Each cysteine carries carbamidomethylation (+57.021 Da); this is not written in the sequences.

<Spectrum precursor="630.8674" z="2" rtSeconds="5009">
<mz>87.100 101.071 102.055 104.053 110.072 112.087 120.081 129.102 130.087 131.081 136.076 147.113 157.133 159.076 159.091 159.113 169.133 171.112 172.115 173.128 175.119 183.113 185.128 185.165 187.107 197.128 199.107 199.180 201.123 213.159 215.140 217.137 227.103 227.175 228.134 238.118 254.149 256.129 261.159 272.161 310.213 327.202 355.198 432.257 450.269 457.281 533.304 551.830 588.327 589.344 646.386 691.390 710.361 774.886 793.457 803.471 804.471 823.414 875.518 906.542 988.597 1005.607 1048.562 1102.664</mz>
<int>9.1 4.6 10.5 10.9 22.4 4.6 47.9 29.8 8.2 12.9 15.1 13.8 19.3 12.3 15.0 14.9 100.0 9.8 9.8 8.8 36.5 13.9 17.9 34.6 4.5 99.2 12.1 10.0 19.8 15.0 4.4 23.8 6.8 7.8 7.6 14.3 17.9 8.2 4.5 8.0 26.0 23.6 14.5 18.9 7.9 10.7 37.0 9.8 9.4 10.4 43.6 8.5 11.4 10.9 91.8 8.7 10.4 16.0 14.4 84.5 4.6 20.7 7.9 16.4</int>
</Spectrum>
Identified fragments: 175.12 = y1, 432.26 = y4, 533.30 = y5, 646.39 = y6, 793.46 = y7, 906.54 = y8, 1005.61 = y9, 1102.66 = y10, 551.83 = y10^2, 159.08 = b2, 256.13 = b3, 355.20 = b4, 238.12 = b3-H2O, 450.27 = b5-H2O, 131.08 = a2, 228.13 = a3, 327.20 = a4, 254.15 = internal LTG-H2O, 272.16 = internal LTG, 310.21 = internal PVI, 457.28 = internal PVIF, 112.09 = Imm-R-NH3, 120.08 = Imm-F
First choice: GTPVIFLTGLSR (0.99)
Mods: none; Calculated monoisotopic mass: 1259.7238 Da; Matched intensity: 46%; Bonds covered: 8 of 11; Measured neutral mass: 1259.720 Da

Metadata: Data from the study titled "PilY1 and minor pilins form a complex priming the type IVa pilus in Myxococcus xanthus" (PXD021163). Organism of origin: Myxococcus xanthus DK 1622. The sample: strain: DK1622 derivative. The peptides result from digestion with trypsin. Data were collected on Q Exactive.